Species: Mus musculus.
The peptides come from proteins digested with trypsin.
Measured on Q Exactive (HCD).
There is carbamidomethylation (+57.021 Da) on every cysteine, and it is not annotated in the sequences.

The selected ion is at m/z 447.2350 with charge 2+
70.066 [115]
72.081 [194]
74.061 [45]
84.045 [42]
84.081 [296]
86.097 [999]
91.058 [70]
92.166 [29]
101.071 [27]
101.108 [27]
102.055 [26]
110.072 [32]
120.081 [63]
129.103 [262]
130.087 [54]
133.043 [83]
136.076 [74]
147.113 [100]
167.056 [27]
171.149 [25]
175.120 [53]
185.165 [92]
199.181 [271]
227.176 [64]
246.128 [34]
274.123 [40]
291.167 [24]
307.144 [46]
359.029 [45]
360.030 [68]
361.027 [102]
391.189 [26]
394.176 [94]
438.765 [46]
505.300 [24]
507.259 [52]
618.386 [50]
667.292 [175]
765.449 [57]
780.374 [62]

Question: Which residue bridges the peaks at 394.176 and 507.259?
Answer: They sit 113.083 apart, and that matches leucine or isoleucine (L/I) (residue mass 113.084).

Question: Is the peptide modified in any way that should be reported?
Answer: Negative.

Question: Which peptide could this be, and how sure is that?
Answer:
  ILCISCK (almost certain, 99%)

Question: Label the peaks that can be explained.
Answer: 147.11 is y1 | 307.14 is y2 | 394.18 is y3 | 507.26 is y4 | 667.29 is y5 | 780.37 is y6 | 227.18 is b2 | 129.10 is y1-18 | 130.09 is y1-17 | 199.18 is a2 | 246.13 is internal LC-28 | 274.12 is internal LC | 84.08 is immonium K-17 | 86.10 is immonium L/I | 101.11 is immonium K | 133.04 is immonium C(cam)

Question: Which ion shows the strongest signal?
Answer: At m/z 86.097: immonium L/I, corresponding to the immonium ion of leucine or isoleucine.